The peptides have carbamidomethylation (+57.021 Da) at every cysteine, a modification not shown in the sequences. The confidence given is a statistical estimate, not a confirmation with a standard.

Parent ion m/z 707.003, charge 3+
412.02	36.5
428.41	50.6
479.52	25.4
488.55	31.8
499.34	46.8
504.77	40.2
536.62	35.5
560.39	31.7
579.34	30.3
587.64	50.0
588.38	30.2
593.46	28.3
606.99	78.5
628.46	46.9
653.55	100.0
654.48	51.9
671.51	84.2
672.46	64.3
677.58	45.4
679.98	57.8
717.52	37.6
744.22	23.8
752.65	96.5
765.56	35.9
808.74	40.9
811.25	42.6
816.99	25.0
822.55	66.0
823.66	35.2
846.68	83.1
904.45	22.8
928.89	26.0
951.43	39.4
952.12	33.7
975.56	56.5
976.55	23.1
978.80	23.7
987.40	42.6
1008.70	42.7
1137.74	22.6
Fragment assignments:
653.55,y13²⁺
752.65,y15²⁺
846.68,b17²⁺
822.55,y8
428.41,y4
628.46,y6
499.34,y5
1008.70,y10
987.40,b20²⁺
811.25,b16²⁺
504.77,y10²⁺
951.43,y9 or b19²⁺
717.52,b7
765.56,y7
823.66,y8 M+1
816.99,y16²⁺
1137.74,y11
Rank 1: [+27.9949]-ASGDKETPPAEGEGHEAPIAK, 0.70; or AS[+27.9949]GDKETPPAEGEGHEAPIAK, 0.10
Organism: Homo sapiens; Neutral mass: 2117.987 Da

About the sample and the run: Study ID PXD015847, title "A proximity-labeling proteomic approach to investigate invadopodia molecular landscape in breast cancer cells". In terms of species, the sample is from Homo sapiens. Recorded for this sample: strain: MDA-MB-231; material: cells; extract: avidin pulldown of biotinylated proteins. Protease used: trypsin. The peptides were measured on LTQ Orbitrap Velos. Low-resolution MS/MS; allow 0.5 m/z on fragment masses.